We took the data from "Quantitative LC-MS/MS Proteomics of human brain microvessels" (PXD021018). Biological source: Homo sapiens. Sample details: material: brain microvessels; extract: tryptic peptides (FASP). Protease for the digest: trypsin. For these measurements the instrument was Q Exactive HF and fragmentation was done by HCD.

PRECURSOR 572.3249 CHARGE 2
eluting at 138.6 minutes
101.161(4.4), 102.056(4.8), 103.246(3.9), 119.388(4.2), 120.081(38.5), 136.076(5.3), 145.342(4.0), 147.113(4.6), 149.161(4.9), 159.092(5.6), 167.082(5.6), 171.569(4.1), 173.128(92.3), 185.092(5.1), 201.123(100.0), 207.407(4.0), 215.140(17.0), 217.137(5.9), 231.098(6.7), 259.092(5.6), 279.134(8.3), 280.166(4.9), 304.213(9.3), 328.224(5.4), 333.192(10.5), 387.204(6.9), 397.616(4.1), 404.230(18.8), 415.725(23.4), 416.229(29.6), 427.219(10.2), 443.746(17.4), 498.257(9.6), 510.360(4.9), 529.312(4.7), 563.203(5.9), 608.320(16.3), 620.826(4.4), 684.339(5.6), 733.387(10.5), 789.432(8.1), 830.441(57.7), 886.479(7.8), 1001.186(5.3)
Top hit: SLLPSLEAWK 0.99
Mods: none | Mass error: +1.5 ppm | Matched intensity: 60% | Bonds covered: 6 of 9 | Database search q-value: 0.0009 | Protein: D-3-phosphoglycerate dehydrogenase (PHGDH, O43175) | Taxon: Homo sapiens | Measured neutral mass: 1142.635 Da
Annotation: [(102.06, "imm E"), (147.11, "y1+"), (159.09, "imm W"), (167.08, "internal-PS-H2O"), (173.13, "a2+"), (185.09, "internal-PS"), (201.12, "b2+"), (333.19, "y2+"), (387.20, "y3-NH3+"), (404.23, "y3+"), (415.73, "y7++"), (427.22, "internal-PSLE"), (498.26, "internal-PSLEA"), (684.34, "internal-PSLEAW"), (733.39, "y6+"), (830.44, "y7+")]